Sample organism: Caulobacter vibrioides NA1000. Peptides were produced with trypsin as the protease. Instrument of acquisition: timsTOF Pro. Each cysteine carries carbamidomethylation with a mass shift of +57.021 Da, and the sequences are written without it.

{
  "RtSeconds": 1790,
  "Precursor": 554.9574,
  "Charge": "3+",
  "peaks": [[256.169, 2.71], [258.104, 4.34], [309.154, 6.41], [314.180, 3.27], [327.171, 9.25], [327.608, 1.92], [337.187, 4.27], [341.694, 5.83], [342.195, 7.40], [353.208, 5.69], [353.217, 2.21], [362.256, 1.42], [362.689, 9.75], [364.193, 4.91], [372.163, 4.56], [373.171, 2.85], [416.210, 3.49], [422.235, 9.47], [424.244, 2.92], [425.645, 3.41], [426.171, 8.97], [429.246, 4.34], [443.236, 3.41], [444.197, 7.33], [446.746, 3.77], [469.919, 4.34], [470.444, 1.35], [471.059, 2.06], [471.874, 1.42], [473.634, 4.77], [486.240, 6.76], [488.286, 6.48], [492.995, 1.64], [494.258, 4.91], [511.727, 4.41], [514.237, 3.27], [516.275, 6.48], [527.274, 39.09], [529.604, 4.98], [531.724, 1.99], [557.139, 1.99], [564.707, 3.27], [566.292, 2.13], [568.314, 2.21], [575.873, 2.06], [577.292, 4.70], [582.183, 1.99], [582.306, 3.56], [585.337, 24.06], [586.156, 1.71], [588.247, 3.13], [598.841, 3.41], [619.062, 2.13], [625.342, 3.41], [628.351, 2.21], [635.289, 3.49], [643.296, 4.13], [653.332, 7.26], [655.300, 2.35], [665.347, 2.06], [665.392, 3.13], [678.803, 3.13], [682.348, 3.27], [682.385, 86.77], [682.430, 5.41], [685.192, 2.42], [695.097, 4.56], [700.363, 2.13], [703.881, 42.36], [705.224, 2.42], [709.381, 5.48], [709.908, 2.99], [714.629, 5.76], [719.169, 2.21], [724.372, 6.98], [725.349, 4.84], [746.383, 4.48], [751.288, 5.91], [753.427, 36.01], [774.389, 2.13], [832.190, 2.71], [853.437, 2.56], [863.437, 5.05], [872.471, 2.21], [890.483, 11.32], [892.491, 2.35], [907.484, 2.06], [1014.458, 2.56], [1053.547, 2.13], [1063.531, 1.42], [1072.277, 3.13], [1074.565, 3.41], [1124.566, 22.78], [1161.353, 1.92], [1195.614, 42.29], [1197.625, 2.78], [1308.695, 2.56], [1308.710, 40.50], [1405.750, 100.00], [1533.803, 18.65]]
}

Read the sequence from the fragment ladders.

The neutral mass calculated from the precursor m/z 554.9574 and charge 3+ is 1661.850 Da.

y ladder, starting at 19.018 for water plus a proton, read from the C-terminus:
y 488.286: +469.268 = a gap of unknown composition
y 585.337: +97.051 = P
y 682.385: +97.048 = P
y 753.427: +71.042 = A
y 890.483: +137.056 = H
y 1053.547: +163.064 = Y
y 1124.566: +71.019 = A
y 1195.614: +71.048 = A
y 1308.710: +113.096 = L/I
y 1405.750: +97.040 = P
y 1533.803: +128.053 = a mass that would fit Q, or A + G
MH+ exceeds the last y ion by 129.05, corresponding to E

Putting the steps together: E[128.053]PLAAYHAPP[469.268]. This is not a full sequence. Read L as L or I.

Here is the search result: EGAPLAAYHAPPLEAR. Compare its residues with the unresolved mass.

Gap 128.053 -> GA (128.059)
Gap 469.268 -> LEAR (469.265)
The whole peptide comes to 1661.853 Da, against 1661.850 measured.

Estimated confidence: 99%
Fragment matches:
* 488.286 = y4
* 585.337 = y5
* 682.385 = y6
* 341.694 = y6^2
* 753.427 = y7
* 890.483 = y8
* 1053.547 = y9
* 527.274 = y9^2
* 1124.566 = y10
* 1195.614 = y11
* 1308.710 = y12
* 1405.750 = y13
* 1533.803 = y15
* 258.104 = b3
* 568.314 = y5-17
* 665.347 = y6-17
* 872.471 = y8-18
* 700.363 = b14-18^2
* 353.217 = int. APLA
* 372.163 = int. AYH
* 516.275 = int. PLAAY